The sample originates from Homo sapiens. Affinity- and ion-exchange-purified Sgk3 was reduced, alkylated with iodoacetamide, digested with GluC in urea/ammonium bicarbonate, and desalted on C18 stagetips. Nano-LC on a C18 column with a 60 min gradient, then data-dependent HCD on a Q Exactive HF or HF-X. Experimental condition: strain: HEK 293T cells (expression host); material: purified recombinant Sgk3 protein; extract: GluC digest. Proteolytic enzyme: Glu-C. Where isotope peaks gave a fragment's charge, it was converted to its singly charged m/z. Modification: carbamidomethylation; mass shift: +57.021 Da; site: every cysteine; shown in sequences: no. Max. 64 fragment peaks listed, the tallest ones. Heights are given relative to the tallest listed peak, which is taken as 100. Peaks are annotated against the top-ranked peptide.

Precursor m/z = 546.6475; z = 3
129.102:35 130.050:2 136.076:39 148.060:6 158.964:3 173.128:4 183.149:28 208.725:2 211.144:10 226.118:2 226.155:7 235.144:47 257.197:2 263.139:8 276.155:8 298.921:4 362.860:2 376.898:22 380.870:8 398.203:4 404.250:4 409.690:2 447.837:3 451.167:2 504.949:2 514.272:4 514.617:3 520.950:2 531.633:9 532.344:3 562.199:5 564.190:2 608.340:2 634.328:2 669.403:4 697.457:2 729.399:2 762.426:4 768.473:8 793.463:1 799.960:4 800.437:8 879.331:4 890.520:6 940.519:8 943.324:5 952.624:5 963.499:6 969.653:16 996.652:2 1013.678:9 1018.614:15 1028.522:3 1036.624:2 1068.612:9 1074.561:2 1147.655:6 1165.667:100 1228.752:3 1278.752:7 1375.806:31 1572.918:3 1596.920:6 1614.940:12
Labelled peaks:
mz,ion
130.050,y1-18
136.076,Y immonium
148.060,y1
183.149,PL-28 internal
211.144,PL internal
226.155,PK internal
235.144,a2
257.197,KK internal
263.139,b2
276.155,y2
398.203,PKGD internal
404.250,y3
532.344,y4
608.340,PLPKGD internal
634.328,PKGDVH internal
669.403,y5
768.473,y6
940.519,y8
1068.612,y9
1147.655,y10-18
1165.667,y10
1278.752,y11
1375.806,y12
Best hit: YVPLPKGDVHKKKE (highly likely)
Chemical formula: C76H124N20O20
Calculated mass: 1636.9301 Da
Matched intensity: 59%
Bond coverage: 11 of 13
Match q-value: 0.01
Neutral mass: 1636.921 Da
Order not shown by the fragments: Y1-V2, G7-D8